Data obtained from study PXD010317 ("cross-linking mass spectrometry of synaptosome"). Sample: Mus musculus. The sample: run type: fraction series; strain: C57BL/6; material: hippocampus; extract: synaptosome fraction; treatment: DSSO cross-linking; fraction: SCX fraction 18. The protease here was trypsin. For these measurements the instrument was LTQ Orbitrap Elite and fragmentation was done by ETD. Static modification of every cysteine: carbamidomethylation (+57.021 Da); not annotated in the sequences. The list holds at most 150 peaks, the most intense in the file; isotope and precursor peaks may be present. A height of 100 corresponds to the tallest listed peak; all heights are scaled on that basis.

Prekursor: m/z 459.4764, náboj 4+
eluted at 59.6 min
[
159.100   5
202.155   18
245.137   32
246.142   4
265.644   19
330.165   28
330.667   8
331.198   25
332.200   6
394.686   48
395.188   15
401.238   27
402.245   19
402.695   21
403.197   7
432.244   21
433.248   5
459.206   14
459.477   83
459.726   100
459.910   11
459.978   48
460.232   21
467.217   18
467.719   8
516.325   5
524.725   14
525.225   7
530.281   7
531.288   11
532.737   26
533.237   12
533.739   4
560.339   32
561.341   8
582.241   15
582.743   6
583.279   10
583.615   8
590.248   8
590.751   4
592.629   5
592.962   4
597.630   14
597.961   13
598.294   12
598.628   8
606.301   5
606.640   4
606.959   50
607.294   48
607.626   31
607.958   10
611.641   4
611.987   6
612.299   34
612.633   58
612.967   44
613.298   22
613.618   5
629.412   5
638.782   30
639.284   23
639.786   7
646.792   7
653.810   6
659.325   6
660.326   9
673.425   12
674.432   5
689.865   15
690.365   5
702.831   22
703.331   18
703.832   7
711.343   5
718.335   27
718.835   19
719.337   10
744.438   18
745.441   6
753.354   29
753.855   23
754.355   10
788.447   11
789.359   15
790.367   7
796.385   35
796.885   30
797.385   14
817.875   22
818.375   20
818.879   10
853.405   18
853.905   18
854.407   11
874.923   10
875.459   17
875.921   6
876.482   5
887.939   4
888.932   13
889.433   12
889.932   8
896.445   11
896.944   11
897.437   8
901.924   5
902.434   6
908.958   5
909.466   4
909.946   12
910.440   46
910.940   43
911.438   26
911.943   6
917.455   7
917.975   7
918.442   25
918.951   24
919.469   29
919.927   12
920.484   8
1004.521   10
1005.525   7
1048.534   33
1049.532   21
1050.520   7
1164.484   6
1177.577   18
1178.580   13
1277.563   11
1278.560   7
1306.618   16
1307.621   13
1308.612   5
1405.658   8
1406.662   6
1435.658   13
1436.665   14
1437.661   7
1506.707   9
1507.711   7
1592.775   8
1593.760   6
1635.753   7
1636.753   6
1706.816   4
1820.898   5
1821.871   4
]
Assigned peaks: 245.137 z2, 401.238 z3, 530.281 z4, 265.644 z4++, 659.325 z5, 330.165 z5++, 394.686 z6++, 524.725 z8++, 582.241 z9++, 638.782 z10++, 702.831 z11++, 753.354 z12++, 817.875 z13++, 583.279 z14+++, 202.155 c2, 331.198 c3, 432.244 c4, 560.339 c5, 673.425 c6, 788.447 c7, 1048.534 c9, 1177.577 c10, 1306.618 c11, 653.810 c11++, 1435.658 c12, 718.335 c12++, 796.385 c13++, 853.405 c14++, 402.245 z3+H, 531.288 z4+H, 660.326 z5+H, 1164.484 z9+H, 1277.563 z10+H, 1405.658 z11+H, 1506.707 z12+H, 1635.753 z13+H, 459.477 precursor++++, 612.299 precursor+++, 246.142 z2 M+1, 330.667 z5++ M+1, 332.200 c3 M+1, 395.188 z6++ M+1, 433.248 c4 M+1, 459.726 precursor++++ M+1, 459.978 precursor++++ M+2, 460.232 precursor++++ M+3, 525.225 z8++ M+1, 561.341 c5 M+1, 582.743 z9++ M+1, 583.615 z14+++ M+1, 612.633 precursor+++ M+1, 612.967 precursor+++ M+2, 613.298 precursor+++ M+3, 639.284 z10++ M+1, 639.786 z10++ M+2, 674.432 c6 M+1, 703.331 z11++ M+1, 703.832 z11++ M+2, 718.835 c12++ M+1, 719.337 c12++ M+2, 753.855 z12++ M+1, 754.355 z12++ M+2, 796.885 c13++ M+1, 797.385 c13++ M+2, 818.375 z13++ M+1, 818.879 z13++ M+2, 853.905 c14++ M+1, 854.407 c14++ M+2, 1049.532 c9 M+1, 1178.580 c10 M+1, 1278.560 z10+H M+1, 1307.621 c11 M+1, 1406.662 z11+H M+1, 1436.665 c12 M+1, 1437.661 c12 M+2, 1507.711 z12+H M+1, 1636.753 z13+H M+1
Best hit: ALETKLDMEEEERNK 0.99
Mods: none; Calculated mass: 1833.8778 Da; Error: -0.7 ppm; Matched intensity: 63%; Bond coverage: 13 of 14; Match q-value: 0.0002; From protein: Kinesin-like protein KIF3A (Kif3a, P28741); Measured neutral mass: 1833.876 Da; Residues the ladder does not order: M8-E9